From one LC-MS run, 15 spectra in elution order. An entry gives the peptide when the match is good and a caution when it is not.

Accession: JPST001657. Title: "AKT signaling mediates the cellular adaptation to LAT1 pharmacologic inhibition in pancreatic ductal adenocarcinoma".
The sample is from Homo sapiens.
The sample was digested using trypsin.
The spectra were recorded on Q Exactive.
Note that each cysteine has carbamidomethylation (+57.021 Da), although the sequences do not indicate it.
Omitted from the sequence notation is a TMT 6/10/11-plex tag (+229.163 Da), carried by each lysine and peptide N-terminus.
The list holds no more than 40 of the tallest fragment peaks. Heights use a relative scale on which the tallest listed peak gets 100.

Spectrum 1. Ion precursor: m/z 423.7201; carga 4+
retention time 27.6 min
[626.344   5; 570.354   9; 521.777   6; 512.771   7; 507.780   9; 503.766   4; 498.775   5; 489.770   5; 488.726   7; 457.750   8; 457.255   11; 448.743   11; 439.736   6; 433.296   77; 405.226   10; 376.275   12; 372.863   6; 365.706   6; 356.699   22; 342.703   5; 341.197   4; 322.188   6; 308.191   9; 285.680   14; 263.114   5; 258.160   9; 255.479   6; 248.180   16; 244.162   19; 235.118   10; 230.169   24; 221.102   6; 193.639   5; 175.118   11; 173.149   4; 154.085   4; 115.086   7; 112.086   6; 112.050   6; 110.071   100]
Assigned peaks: 110.07 is imm H; 112.09 is imm R-17; 193.64 is b1^2+; 230.17 is intact tag; 258.16 is b2^2+; 285.68 is y3^2+; 322.19 is b3^2+; 341.20 is y4-17^2+; 356.70 is b4-98^2+; 376.28 is y1; 405.23 is b5-98^2+; 433.30 is y2; 448.74 is b6-98^2+; 488.73 is b6-18^2+; 512.77 is b7-98^2+; 570.35 is y3; 626.34 is b3-17
Candidate peptides:
  REQS[+79.9663]PSQHGK (0.98)
Modified residues: phosphorylation on S4
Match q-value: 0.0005

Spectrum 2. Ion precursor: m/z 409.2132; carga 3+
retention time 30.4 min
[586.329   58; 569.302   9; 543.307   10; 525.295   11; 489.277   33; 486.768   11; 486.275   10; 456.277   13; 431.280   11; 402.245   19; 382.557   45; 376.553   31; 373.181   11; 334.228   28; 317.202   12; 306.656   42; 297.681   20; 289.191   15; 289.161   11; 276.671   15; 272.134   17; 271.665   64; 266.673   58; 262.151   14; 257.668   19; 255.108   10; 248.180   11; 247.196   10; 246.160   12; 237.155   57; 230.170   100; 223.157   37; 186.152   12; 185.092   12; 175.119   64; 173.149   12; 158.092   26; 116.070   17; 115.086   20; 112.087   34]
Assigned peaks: 112.09 is imm R-17; 158.09 is y1-17; 175.12 is y1; 185.09 is PS internal; 230.17 is intact tag; 237.16 is b2^2+; 271.67 is b3-98^2+; 272.13 is y2-17; 289.16 is y2; 317.20 is b1; 376.55 is precursor-98^3+; 402.25 is y3; 456.28 is b2-17; 489.28 is y4; 569.30 is y5-17; 586.33 is y5
Candidate peptides:
  SRS[+79.9663]PSLNR (0.99)
Modified residues: phosphorylation on S3
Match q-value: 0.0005

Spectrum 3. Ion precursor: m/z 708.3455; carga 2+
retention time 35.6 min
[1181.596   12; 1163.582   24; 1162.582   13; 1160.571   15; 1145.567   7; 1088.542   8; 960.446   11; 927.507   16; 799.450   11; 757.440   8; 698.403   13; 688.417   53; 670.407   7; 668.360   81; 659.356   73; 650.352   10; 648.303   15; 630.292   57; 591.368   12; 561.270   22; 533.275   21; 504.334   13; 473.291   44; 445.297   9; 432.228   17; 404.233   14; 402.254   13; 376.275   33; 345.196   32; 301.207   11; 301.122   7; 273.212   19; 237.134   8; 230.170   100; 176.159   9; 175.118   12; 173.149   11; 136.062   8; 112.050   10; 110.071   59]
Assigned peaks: 230.17 is intact tag; 345.20 is b1; 376.28 is y1; 404.23 is a2; 432.23 is b2; 504.33 is y2; 533.28 is a3; 561.27 is b3; 591.37 is y3; 630.29 is b4-98; 659.36 is precursor-98^2+; 670.41 is y4-18; 688.42 is y4; 757.44 is y5-98
Candidate peptides:
  DSES[+79.9663]PSQK (0.98)
Modified residues: phosphorylation on S4
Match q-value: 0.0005

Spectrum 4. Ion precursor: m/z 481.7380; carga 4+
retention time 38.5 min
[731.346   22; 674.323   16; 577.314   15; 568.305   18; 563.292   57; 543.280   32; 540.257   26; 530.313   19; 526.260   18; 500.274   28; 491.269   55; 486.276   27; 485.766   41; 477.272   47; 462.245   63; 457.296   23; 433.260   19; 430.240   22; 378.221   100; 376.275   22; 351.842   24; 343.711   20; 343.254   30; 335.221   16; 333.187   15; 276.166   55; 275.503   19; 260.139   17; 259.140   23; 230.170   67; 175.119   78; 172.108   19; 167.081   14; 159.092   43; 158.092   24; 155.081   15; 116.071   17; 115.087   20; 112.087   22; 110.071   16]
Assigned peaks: 110.07 is imm H; 112.09 is imm R-17; 230.17 is intact tag; 335.22 is y3^2+; 343.25 is b1; 376.28 is y1; 457.30 is b2; 485.77 is y6^2+
Candidate peptides:
  LNSS[+79.9663]ENGEDRHK (0.45)
  LNS[+79.9663]SENGEDRHK (0.40)
These differ only in where the modification sits.

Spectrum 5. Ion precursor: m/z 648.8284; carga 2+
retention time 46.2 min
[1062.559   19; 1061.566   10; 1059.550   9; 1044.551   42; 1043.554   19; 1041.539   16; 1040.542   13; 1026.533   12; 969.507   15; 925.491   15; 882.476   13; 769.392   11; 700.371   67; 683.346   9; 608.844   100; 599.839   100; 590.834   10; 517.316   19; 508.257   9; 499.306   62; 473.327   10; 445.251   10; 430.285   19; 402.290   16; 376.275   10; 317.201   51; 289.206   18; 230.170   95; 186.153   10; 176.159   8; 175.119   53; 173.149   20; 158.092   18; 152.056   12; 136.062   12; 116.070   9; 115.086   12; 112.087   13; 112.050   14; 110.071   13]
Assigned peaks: 112.09 is imm R-17; 158.09 is y1-17; 175.12 is y1; 230.17 is intact tag; 289.21 is a1; 317.20 is b1; 402.29 is a2; 430.29 is b2; 445.25 is y5; 499.31 is b3-98; 599.84 is precursor-98^2+; 683.35 is y8-17; 700.37 is y8; 769.39 is y9-98; 882.48 is y10-98; 925.49 is b9-98
Candidate peptides:
  SLS[+79.9663]PGTGGGVR (0.99)
Modified residues: phosphorylation on S3
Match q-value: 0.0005

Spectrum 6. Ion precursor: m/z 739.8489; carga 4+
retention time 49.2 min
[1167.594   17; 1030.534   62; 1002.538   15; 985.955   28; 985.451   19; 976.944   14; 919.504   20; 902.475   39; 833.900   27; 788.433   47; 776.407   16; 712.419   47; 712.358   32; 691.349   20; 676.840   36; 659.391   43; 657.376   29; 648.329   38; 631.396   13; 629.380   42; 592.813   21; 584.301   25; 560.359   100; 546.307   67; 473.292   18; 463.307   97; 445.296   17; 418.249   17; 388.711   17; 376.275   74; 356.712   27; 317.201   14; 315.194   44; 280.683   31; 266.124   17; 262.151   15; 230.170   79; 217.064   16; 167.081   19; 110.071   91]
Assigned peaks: 110.07 is imm H; 230.17 is intact tag; 266.12 is QH internal; 280.68 is y3^2+; 315.19 is y4-98^2+; 317.20 is b1; 376.28 is y1; 388.71 is y5-98^2+; 418.25 is b2; 445.30 is y2-18; 463.31 is y2; 546.31 is b3; 560.36 is y3; 584.30 is b8^2+; 629.38 is y4-98; 631.40 is a4; 648.33 is b9^2+; 659.39 is b4; 676.84 is b10^2+; 712.36 is b11^2+; 788.43 is b5; 833.90 is b13^2+; 902.48 is b6; 976.94 is b16-17^2+; 985.45 is b16^2+; 985.96 is b16^2+ iso1; 1002.54 is a7; 1030.53 is b7; 1167.59 is b8
Candidate peptides:
  STQIENQHQGAQDTSDLM[+15.9949]S[+79.9663]PSK (0.99)
Modified residues: oxidation on M18 and phosphorylation on S19
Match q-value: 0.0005

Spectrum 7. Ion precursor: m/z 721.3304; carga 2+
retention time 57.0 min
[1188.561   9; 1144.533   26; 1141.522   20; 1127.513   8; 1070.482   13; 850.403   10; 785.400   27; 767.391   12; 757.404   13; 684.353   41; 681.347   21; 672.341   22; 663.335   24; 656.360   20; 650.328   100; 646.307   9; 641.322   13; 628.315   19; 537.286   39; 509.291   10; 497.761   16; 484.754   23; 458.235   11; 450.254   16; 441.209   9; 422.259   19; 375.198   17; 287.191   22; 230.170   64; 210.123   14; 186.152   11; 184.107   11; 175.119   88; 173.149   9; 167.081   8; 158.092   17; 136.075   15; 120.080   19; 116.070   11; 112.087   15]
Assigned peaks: 112.09 is imm R-17; 120.08 is imm F; 136.08 is imm Y; 158.09 is y1-17; 175.12 is y1; 230.17 is intact tag; 287.19 is b1; 375.20 is y3; 422.26 is a2; 450.25 is b2; 458.24 is y4-98; 509.29 is a3; 537.29 is b3; 656.36 is a4; 672.34 is precursor-98^2+; 684.35 is b4; 757.40 is a5; 767.39 is b5-18; 785.40 is b5
Candidate peptides:
  GYSFTTT[+79.9663]AER (0.95)
Modified residues: phosphorylation on T7

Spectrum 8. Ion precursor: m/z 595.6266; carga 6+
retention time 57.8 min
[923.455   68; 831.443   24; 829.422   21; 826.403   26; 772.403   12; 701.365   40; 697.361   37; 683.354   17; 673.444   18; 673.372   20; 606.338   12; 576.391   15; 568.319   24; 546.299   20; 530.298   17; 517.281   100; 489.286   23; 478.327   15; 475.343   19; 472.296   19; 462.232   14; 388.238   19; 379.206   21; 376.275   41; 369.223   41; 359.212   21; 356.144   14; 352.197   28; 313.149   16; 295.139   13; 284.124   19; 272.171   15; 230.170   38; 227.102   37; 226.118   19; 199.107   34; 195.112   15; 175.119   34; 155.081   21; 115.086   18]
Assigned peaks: 155.08 is PG internal; 175.12 is y1; 195.11 is PP internal; 199.11 is EP-28 internal; 226.12 is PQ internal; 227.10 is EP internal; 230.17 is intact tag; 272.17 is y2; 284.12 is PEG internal; 295.14 is QPS-18 internal; 313.15 is QPS internal; 352.20 is y3-17; 356.14 is PEE internal; 369.22 is y3; 388.24 is b2; 462.23 is y8^2+; 489.29 is a3; 517.28 is b3; 568.32 is y5; 673.37 is a5; 683.35 is b5-18; 697.36 is y6; 701.37 is b5; 826.40 is y7; 829.42 is b15-98^2+; 923.46 is y8
Candidate peptides:
  GTEPSPGGT[+79.9663]PQPSRPVSPAGPPEGVPEEAQPPR (0.70)
  GTEPSPGGTPQPSRPVS[+79.9663]PAGPPEGVPEEAQPPR (0.10)
  GTEPSPGGTPQPS[+79.9663]RPVSPAGPPEGVPEEAQPPR (0.05)
  something unlisted (0.15)
These differ only in where the modification sits.

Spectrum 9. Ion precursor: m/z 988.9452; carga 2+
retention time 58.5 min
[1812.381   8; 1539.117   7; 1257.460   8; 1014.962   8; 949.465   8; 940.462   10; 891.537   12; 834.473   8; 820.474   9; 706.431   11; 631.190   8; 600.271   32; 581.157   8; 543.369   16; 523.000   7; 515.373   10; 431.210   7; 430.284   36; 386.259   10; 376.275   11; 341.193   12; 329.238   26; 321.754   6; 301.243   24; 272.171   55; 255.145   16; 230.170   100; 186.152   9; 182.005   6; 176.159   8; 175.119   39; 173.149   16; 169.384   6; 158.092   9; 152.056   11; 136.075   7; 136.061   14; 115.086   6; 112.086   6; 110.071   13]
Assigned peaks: 112.09 is imm R-17; 136.08 is imm Y; 158.09 is y1-17; 175.12 is y1; 230.17 is intact tag; 255.15 is y2-17; 272.17 is y2; 301.24 is a1; 329.24 is b1; 341.19 is y3-98; 430.28 is b2; 515.37 is a3; 543.37 is b3; 600.27 is y6-98; 706.43 is b4; 820.47 is b5
Candidate peptides:
  VTLYNTDQDGSDS[+79.9663]PR (0.99)
Modified residues: phosphorylation on S13

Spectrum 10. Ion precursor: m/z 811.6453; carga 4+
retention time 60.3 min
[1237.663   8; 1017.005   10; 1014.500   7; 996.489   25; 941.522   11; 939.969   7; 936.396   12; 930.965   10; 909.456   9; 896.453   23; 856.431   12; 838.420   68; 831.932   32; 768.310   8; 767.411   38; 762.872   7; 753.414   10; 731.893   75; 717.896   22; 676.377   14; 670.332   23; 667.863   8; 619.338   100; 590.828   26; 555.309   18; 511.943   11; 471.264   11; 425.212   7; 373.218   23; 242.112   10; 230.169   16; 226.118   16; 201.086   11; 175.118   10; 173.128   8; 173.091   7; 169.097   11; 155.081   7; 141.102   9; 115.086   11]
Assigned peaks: 141.10 is PA-28 internal; 155.08 is GP internal; 169.10 is PA internal; 173.09 is AT internal; 175.12 is y1; 201.09 is AE internal; 226.12 is PQ internal; 230.17 is intact tag; 373.22 is y3; 471.26 is b6^2+; 555.31 is b8^2+; 590.83 is b9^2+; 619.34 is b10^2+; 667.86 is b11^2+; 670.33 is y6-98; 731.89 is b12^2+; 767.41 is b13^2+; 768.31 is y6; 831.93 is b14^2+; 838.42 is y8-98; 896.45 is b15^2+; 909.46 is y9-98; 930.97 is b16-18^2+; 936.40 is y8; 939.97 is b16^2+; 941.52 is b6; 996.49 is y10-98; 1017.01 is b18-18^2+; 1237.66 is b10
Candidate peptides:
  ISREPEPAAGPQAEESATVSAPAPMS[+79.9663]PTR (0.99)
Modified residues: phosphorylation on S26
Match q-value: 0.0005

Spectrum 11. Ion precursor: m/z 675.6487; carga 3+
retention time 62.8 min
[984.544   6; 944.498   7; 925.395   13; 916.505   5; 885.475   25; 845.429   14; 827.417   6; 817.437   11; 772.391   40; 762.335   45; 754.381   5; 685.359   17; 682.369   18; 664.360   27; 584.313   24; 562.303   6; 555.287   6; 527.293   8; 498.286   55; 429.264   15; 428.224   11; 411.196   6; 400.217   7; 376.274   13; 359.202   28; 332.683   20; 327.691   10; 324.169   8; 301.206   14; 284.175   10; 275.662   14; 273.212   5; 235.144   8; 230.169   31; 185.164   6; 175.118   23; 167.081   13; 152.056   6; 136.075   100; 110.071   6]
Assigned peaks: 136.08 is imm Y; 175.12 is y1; 230.17 is intact tag; 273.21 is a1; 301.21 is b1; 359.20 is y3; 428.22 is y4-98; 429.26 is b2; 498.29 is b3-98; 527.29 is y5-98; 584.31 is y6-98; 682.37 is b5-98; 685.36 is y7-98; 762.34 is b5-18; 772.39 is y8-98; 845.43 is b6-98; 885.48 is y9-98; 925.40 is b6-18; 944.50 is b7-98; 984.54 is y10-98
Candidate peptides:
  AQS[+79.9663]PSYVISTGVS[+79.9663]PSR (0.98)
Modified residues: phosphorylation on S3 and phosphorylation on S13

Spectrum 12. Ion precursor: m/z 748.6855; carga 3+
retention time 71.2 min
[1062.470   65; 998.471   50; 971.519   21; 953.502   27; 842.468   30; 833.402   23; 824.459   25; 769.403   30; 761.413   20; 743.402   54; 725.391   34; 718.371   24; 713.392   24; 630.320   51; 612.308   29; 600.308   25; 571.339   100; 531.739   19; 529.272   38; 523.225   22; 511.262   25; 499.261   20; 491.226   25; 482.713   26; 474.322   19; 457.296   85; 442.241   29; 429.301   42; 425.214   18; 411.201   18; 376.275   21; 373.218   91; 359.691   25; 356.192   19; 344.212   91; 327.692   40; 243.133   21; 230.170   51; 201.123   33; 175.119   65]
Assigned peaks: 175.12 is y1; 230.17 is intact tag; 243.13 is LE internal; 344.21 is b1; 356.19 is y3-17; 373.22 is y3; 429.30 is a2; 442.24 is y4-98; 457.30 is b2; 529.27 is y5-98; 571.34 is b3; 630.32 is y6-98; 718.37 is b4; 743.40 is y7-98; 769.40 is b5-64; 833.40 is b5; 842.47 is y8-98; 971.52 is y9-98; 998.47 is b7-64; 1062.47 is b7
Candidate peptides:
  NINM[+15.9949]DNDLEVLTSS[+79.9663]PTR (0.95)
Modified residues: oxidation on M4 and phosphorylation on S14

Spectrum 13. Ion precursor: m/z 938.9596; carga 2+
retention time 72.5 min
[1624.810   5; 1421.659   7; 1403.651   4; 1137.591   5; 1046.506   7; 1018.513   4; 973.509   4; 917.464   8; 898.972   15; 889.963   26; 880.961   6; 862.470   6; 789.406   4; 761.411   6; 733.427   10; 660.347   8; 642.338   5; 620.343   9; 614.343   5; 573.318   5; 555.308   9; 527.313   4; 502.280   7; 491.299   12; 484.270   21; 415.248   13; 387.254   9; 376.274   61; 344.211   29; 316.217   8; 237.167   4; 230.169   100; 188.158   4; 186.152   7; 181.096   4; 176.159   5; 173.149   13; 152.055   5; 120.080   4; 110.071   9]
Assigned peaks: 120.08 is imm F; 230.17 is intact tag; 316.22 is a1; 344.21 is b1; 376.27 is y1; 387.25 is a2; 415.25 is b2; 484.27 is b3-18; 491.30 is y2; 502.28 is b3; 555.31 is b4-18; 573.32 is b4; 620.34 is y3; 642.34 is b5-98; 733.43 is y4; 789.41 is b6-98; 862.47 is y5; 889.96 is precursor-98^2+; 917.46 is b7-98; 973.51 is y6-17; 1046.51 is b8-98; 1137.59 is y7; 1403.65 is b11-98
Candidate peptides:
  NASAS[+79.9663]FQELEDK (0.98)
Modified residues: phosphorylation on S5
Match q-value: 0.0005

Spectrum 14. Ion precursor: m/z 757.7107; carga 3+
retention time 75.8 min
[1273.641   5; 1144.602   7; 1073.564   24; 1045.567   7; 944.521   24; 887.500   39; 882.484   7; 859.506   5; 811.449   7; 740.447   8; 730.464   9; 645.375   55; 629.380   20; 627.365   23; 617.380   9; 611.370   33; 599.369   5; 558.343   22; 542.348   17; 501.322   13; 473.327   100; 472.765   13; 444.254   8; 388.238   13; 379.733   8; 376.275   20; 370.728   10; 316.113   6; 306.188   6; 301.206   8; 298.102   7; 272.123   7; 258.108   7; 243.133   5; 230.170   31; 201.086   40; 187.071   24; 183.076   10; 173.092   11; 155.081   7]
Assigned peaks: 173.09 is EA-28 internal; 183.08 is EA-18 internal; 187.07 is EG internal; 201.09 is EA internal; 230.17 is intact tag; 243.13 is LE internal; 258.11 is GEA internal; 272.12 is AEA internal; 298.10 is EGE-18 internal; 301.21 is b1; 316.11 is EGE internal; 376.28 is y1; 388.24 is b2; 473.33 is y2; 501.32 is b3; 542.35 is y3-98; 558.34 is b4; 617.38 is a5; 627.37 is b5-18; 629.38 is y4-98; 645.38 is b5; 740.45 is b6-18; 859.51 is a7; 887.50 is b7; 944.52 is b8; 1045.57 is a9; 1073.56 is b9; 1144.60 is b10; 1273.64 is b11
Candidate peptides:
  ASLGSLEGEAEAEASS[+79.9663]PK (0.95)
Modified residues: phosphorylation on S16
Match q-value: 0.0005

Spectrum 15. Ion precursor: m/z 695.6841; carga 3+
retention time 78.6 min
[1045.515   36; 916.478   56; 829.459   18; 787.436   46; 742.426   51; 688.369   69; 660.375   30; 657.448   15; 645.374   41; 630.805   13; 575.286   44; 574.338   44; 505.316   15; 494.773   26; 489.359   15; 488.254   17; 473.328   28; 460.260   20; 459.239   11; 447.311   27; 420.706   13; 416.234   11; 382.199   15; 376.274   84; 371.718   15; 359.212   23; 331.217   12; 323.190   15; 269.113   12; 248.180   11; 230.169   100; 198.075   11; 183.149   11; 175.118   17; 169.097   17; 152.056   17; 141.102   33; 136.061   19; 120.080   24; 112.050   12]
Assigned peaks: 141.10 is PA-28 internal; 169.10 is PA internal; 230.17 is intact tag; 323.19 is y4-98^2+; 331.22 is a1; 359.21 is b1; 371.72 is y5-98^2+; 376.27 is y1; 420.71 is y5^2+; 460.26 is a2; 488.25 is b2; 505.32 is y2; 574.34 is y3-98; 575.29 is b3; 645.37 is y4-98; 660.38 is a4; 688.37 is b4; 742.43 is y5-98; 787.44 is b5; 829.46 is y6-98; 916.48 is b6; 1045.52 is b7
Candidate peptides:
  EESLVEELSPAS[+79.9663]EK (0.99)
Modified residues: phosphorylation on S12
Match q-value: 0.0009